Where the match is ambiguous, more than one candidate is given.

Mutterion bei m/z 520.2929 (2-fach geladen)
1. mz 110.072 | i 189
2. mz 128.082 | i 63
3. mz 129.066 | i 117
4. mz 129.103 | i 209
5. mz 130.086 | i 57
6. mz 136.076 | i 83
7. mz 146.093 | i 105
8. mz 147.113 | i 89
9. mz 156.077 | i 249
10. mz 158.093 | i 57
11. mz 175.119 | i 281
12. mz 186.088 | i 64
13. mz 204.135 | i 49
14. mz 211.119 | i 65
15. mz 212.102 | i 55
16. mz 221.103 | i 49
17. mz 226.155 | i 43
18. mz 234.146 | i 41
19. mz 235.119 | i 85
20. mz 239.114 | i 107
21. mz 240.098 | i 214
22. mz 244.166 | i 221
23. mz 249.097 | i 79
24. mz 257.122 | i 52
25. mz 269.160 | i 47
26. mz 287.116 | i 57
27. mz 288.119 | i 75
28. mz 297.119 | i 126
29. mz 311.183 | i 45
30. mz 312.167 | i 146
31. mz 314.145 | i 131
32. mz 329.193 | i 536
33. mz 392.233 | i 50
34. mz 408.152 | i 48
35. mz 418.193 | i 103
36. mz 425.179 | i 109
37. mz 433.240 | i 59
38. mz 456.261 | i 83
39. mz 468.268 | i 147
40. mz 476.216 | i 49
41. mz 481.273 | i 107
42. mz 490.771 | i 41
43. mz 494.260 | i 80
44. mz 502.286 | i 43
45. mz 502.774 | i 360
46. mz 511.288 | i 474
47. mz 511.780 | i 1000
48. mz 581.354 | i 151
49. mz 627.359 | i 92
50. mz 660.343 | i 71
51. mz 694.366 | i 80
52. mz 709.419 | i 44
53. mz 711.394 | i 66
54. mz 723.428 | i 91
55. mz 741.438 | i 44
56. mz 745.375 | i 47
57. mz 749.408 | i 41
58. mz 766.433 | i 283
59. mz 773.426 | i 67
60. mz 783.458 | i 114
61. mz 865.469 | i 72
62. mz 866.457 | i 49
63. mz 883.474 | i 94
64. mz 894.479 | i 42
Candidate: QQGQLRPGR (99%)
Modified residues: none; Elemental formula: C42H74N18O13; Calculated mass: 1038.5683 Da; Mass error: +2.9 ppm; Cleavages seen: 5 of 8; Precursor neutral mass: 1038.571 Da; Order not shown by the fragments: Q4-R6, P7-G8
Assignments:
- y1-NH3, 158.093
- y1, 175.119
- internal QG, 186.088
- b2-H2O, 239.114
- b2-NH3, 240.098
- b2, 257.122
- b3-NH3, 297.119
- y3-H2O, 311.183
- y3-NH3, 312.167
- b3, 314.145
- y3, 329.193
- y7++, 392.233
- b4-NH3, 425.179
- b8++, 433.240
- y8++, 456.261
- y4-NH3, 468.268
- p-H2O++, 511.288
- p-NH3++, 511.780
- y5-NH3, 581.354
- b6-NH3, 694.366
- y6-NH3, 709.419
- b6, 711.394
- y7-NH3, 766.433
- y7, 783.458
- b8, 865.469
- y8-NH3, 894.479

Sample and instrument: Source species: Moorella thermoacetica ATCC 39073. Digestion enzyme: trypsin. The spectra come from Orbitrap Fusion Lumos, and fragmentation was by HCD.